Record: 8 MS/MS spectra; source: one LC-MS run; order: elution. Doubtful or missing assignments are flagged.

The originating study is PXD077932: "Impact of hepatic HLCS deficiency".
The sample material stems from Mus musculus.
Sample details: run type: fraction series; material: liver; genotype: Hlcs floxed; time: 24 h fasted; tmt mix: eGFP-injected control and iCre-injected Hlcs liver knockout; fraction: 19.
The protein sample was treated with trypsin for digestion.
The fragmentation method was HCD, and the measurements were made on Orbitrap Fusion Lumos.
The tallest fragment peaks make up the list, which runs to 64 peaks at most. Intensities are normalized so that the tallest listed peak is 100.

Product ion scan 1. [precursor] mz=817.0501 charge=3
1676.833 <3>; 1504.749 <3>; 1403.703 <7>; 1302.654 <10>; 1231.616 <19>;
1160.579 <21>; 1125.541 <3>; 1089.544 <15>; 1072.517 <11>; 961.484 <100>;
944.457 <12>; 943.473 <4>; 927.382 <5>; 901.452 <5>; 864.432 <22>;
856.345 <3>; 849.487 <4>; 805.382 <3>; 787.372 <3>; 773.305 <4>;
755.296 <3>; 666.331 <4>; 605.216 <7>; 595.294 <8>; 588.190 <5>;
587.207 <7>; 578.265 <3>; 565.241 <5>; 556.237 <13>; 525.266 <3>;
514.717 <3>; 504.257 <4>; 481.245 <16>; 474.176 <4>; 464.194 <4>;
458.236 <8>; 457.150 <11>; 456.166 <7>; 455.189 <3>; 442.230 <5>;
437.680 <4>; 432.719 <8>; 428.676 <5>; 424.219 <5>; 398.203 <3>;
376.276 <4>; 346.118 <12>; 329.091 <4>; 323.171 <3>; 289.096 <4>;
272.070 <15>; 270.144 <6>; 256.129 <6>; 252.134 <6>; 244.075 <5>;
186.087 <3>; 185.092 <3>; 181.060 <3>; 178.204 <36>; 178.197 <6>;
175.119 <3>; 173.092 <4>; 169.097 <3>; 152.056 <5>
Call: QC[Carbamidomethyl]GQMPATATTAAAQPPTAHGPER (firm)
Peak annotations: 169.097 = internal PA, 173.092 = internal AT, 175.119 = y1, 186.087 = internal GQ, 252.134 = internal PAT-H2O, 270.144 = internal PAT, 272.070 = b2-NH3, 289.096 = b2, 323.171 = internal QPP, 329.091 = b3-NH3, 346.118 = b3, 424.219 = internal QPPT, 432.719 = y8++, 442.230 = internal PATAT, 456.166 = b4-H2O, 457.150 = b4-NH3, 458.236 = y4, 474.176 = b4, 481.245 = y9++, 504.257 = internal PPTAH, 578.265 = y5-NH3, 587.207 = b5-H2O, 588.190 = b5-NH3, 595.294 = y5, 605.216 = b5, 666.331 = y6, 755.296 = b7-H2O, 773.305 = b7, 856.345 = b8-H2O, 864.432 = y8, 927.382 = b9-H2O, 943.473 = y9-H2O, 944.457 = y9-NH3, 961.484 = y9, 1072.517 = y10-NH3, 1089.544 = y10, 1160.579 = y11, 1231.616 = y12, 1302.654 = y13, 1403.703 = y14, 1504.749 = y15, 1676.833 = y17

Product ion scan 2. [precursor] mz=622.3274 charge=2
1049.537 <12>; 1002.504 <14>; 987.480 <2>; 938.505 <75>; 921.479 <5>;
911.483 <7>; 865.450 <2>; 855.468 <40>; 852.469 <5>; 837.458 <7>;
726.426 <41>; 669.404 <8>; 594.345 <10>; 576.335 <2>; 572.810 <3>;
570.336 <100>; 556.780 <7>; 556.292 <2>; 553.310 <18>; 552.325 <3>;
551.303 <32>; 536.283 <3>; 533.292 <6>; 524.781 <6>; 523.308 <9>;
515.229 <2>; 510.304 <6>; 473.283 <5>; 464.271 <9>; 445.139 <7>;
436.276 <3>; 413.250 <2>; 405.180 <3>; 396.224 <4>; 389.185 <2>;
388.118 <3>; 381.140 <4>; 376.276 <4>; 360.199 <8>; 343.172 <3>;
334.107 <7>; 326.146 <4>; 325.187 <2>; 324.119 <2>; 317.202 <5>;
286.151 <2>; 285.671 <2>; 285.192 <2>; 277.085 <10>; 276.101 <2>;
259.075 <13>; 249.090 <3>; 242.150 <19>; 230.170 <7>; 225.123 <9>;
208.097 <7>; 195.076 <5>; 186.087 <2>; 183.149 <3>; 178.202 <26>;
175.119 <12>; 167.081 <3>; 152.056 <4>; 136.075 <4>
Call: LQM[Oxidation]EGVPLGQR (firm)
Peak annotations: 175.119 = y1, 186.087 = internal GQ, 225.123 = b2-NH3, 242.150 = b2, 249.090 = internal M[Oxidation]E-CO, 259.075 = internal M[Oxidation]E-H2O, 276.101 = internal QM[Oxidation], 277.085 = internal M[Oxidation]E, 285.671 = y5++, 286.151 = y2-NH3, 325.187 = b3-CH4SO, 334.107 = internal M[Oxidation]EG, 343.172 = y3-NH3, 360.199 = y3, 389.185 = b3, 396.224 = internal PLGQ, 473.283 = y4, 553.310 = y5-NH3, 556.780 = y10-H2O++, 570.336 = y5, 669.404 = y6, 726.426 = y7, 837.458 = y8-H2O, 855.468 = y8, 938.505 = y9-CH4SO, 1002.504 = y9

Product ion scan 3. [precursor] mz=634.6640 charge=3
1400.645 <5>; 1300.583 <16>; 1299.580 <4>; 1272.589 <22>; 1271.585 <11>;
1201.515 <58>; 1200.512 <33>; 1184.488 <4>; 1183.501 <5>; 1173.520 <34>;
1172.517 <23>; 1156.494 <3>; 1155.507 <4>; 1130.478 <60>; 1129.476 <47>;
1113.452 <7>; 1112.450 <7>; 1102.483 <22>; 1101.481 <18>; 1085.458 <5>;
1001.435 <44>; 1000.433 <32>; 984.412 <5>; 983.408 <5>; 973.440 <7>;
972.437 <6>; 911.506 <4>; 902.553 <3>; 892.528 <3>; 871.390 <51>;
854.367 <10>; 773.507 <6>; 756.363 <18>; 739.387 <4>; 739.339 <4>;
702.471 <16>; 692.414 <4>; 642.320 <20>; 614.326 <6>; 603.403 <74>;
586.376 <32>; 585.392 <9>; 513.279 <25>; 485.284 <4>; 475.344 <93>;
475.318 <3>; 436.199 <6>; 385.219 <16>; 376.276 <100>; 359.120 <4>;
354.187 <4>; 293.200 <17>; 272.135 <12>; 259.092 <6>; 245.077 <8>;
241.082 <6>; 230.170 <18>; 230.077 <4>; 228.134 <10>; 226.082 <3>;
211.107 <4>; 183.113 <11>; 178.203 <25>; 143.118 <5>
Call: RDIQENDEEAVQVK[TMT6plex] (firm)
Peak annotations: 228.134 = internal VQ, 230.077 = internal ND, 230.170 = intact tag, 241.082 = internal EE-H2O, 245.077 = internal DE, 259.092 = internal EE, 272.135 = b2, 359.120 = internal END, 376.276 = y1, 385.219 = b3, 436.199 = b7++, 475.344 = y2, 485.284 = a4, 513.279 = b4, 585.392 = y3-H2O, 586.376 = y3-NH3, 603.403 = y3, 614.326 = a5, 642.320 = b5, 702.471 = y4, 739.339 = b6-NH3, 756.363 = b6, 773.507 = y5, 854.367 = b7-NH3, 871.390 = b7, 902.553 = y6, 972.437 = a8, 983.408 = b8-NH3, 984.412 = b8-NH3 isotope, 1000.433 = b8, 1101.481 = a9, 1102.483 = a9 isotope, 1112.450 = b9-NH3, 1113.452 = b9-NH3 isotope, 1129.476 = b9, 1130.478 = b9 isotope, 1172.517 = a10, 1200.512 = b10, 1271.585 = a11, 1299.580 = b11

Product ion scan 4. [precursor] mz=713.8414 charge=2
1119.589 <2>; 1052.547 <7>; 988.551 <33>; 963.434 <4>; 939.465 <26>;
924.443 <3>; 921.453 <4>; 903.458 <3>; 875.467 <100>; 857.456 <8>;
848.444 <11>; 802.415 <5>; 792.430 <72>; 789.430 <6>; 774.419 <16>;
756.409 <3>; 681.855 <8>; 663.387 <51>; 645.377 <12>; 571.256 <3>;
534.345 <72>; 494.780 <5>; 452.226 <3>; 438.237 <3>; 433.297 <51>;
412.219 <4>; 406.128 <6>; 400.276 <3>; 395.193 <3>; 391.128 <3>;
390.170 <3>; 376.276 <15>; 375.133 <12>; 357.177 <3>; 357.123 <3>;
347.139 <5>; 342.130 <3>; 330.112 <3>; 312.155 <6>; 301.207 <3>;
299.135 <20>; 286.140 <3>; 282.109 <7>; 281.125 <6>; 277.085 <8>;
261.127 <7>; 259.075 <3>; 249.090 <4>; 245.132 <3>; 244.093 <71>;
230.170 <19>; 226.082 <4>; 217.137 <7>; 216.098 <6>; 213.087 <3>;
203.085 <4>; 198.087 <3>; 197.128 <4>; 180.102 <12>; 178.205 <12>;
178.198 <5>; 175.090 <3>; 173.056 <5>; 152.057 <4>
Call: GDAMIM[Oxidation]EETGK[TMT6plex] (firm)
Peak annotations: 173.056 = b2, 175.090 = internal AM-CO, 203.085 = internal AM, 216.098 = a3, 217.137 = internal MI-CO, 226.082 = b3-H2O, 230.170 = intact tag, 244.093 = b3, 245.132 = internal MI, 249.090 = internal M[Oxidation]E-CO, 259.075 = internal M[Oxidation]E-H2O, 261.127 = internal IM[Oxidation], 277.085 = internal M[Oxidation]E, 347.139 = a4, 357.123 = b4-H2O, 375.133 = b4, 376.276 = y1, 390.170 = internal IM[Oxidation]E, 406.128 = internal M[Oxidation]EE, 433.297 = y2, 534.345 = y3, 571.256 = b6-CH4SO, 645.377 = y4-H2O, 663.387 = y4, 774.419 = y5-H2O, 792.430 = y5, 875.467 = y6-CH4SO, 921.453 = y6-H2O, 939.465 = y6, 988.551 = y7-CH4SO, 1052.547 = y7, 1119.589 = y8-CH4SO

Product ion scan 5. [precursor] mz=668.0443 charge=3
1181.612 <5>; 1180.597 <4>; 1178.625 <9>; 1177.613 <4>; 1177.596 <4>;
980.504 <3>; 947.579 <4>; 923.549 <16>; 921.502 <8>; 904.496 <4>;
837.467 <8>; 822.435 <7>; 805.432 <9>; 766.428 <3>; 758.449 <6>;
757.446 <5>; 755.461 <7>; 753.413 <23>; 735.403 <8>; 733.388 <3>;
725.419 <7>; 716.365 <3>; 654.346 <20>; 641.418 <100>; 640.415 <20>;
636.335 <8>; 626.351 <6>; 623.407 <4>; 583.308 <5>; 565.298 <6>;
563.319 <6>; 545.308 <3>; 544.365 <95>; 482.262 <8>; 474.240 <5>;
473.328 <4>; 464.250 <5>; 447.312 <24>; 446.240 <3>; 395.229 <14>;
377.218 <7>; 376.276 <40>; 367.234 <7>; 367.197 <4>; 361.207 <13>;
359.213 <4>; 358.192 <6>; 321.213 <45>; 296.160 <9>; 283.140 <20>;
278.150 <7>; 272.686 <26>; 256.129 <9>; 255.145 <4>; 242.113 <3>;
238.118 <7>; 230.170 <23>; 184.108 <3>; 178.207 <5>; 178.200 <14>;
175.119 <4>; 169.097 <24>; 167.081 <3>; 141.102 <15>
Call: GIIFNNGPTWK[TMT6plex]DVRR (tentative)
Peak annotations: 175.119 = y1, 230.170 = intact tag, 545.308 = b5, 716.365 = b7

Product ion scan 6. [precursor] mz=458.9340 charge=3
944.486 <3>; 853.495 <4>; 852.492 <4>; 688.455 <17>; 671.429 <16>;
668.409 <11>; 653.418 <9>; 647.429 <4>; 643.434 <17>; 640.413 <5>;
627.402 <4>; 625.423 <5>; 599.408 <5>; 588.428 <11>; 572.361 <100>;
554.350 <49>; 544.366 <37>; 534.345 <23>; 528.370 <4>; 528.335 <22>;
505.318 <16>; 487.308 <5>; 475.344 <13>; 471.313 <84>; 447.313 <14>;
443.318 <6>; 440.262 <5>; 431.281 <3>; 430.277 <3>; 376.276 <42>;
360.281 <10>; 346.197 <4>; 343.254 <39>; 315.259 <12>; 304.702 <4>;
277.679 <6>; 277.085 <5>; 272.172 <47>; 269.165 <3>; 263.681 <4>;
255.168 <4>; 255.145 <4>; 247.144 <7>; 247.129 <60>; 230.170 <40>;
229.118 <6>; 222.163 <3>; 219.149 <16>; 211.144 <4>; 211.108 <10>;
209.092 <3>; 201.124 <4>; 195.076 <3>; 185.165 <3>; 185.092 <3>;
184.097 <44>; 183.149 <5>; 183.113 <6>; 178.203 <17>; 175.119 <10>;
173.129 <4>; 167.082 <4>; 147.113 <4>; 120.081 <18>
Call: AAM[Oxidation]EPIVISAK[TMT6plex] (tentative)
Peak annotations: 230.170 = intact tag, 376.276 = y1, 447.313 = y2, 534.345 = y3, 647.429 = y4

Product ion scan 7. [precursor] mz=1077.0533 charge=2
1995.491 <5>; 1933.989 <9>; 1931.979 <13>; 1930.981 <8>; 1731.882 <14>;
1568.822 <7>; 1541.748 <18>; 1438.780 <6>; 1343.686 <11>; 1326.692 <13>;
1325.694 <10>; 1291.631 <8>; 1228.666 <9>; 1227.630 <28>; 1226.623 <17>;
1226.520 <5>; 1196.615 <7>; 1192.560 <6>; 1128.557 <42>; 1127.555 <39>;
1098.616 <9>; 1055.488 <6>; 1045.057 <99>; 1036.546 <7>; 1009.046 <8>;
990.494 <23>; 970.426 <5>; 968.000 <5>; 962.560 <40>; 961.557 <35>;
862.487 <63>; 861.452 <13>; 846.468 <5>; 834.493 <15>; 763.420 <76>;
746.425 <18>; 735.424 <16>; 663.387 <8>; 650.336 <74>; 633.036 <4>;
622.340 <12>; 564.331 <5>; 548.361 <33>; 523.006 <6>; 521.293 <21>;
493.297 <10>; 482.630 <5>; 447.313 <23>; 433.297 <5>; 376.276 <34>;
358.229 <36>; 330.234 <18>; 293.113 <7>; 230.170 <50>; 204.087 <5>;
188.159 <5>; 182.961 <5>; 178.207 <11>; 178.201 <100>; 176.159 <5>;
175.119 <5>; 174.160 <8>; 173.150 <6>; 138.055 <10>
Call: [TMT6plex]-QYELVVHEDM[Oxidation]DTAK[TMT6plex] isolated at M+1 (firm)
Peak annotations: 230.170 = intact tag, 330.234 = a1, 358.229 = b1, 376.276 = y1, 447.313 = y2, 493.297 = a2, 521.293 = b2, 548.361 = y3, 622.340 = a3, 650.336 = b3, 663.387 = y4, 735.424 = a4, 746.425 = y5-CH4SO, 763.420 = b4, 834.493 = a5, 861.452 = y6-CH4SO, 862.487 = b5, 961.557 = b6, 962.560 = b6 isotope, 990.494 = y7-CH4SO, 1098.616 = b7, 1127.555 = y8-CH4SO, 1128.557 = y8-CH4SO isotope, 1226.623 = y9-CH4SO, 1227.630 = y9-CH4SO isotope, 1325.694 = y10-CH4SO, 1326.692 = y10-CH4SO isotope, 1438.780 = y11-CH4SO

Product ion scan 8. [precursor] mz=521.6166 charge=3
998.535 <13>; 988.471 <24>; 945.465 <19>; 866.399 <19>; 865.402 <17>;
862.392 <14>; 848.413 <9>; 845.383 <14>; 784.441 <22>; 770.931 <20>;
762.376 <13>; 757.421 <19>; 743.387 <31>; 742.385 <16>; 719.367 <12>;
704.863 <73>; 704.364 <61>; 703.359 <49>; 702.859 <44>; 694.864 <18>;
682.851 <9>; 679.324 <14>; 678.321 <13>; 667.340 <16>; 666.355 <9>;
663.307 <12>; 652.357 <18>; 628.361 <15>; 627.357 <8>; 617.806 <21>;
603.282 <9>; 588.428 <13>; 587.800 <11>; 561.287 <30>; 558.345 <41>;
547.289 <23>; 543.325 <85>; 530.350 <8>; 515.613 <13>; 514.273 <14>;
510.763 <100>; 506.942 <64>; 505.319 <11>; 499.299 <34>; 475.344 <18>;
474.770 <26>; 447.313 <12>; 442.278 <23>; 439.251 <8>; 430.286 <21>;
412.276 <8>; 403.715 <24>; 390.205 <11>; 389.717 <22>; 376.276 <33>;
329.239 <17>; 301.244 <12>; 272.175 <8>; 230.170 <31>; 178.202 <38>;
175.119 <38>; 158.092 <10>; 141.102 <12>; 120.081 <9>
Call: [TMT6plex]-VTQPEVDTPLGR with a sodium ion in place of a proton (+21.982 Da) (unlocalised) (good)
Peak annotations: 158.092 = y1-NH3, 175.119 = y1, 230.170 = intact tag, 301.244 = a1, 329.239 = b1, 412.276 = b2-H2O, 430.286 = b2, 442.278 = y4, 515.613 = parent-H2O+++, 530.350 = a3, 543.325 = y5, 558.345 = b3, 617.806 = y11++, 757.421 = y7, 988.471 = y9-NH3